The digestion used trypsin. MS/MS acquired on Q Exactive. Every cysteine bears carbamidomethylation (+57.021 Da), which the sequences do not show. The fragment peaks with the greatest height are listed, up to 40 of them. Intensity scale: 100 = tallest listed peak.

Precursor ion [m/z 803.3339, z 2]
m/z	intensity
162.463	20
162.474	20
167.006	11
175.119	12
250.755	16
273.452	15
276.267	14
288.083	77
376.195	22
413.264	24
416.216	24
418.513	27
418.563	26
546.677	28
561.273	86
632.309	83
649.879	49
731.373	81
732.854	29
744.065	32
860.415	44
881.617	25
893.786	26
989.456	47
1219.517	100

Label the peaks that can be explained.
175.12 = y1; 376.20 = y3; 561.27 = y5; 632.31 = y6; 731.37 = y7; 860.42 = y8; 989.46 = y9; 1219.52 = y11; 288.08 = b3

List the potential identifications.
  DGDVDDEEVAGQSNR, probability 99%

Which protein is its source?
Uncharacterized protein LOC113081329 (LOC113081329, A0A6P6NJP9, Carassius auratus), residues 277 to 291; the same sequence is also encoded elsewhere (other genes: 1).

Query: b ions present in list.
b3.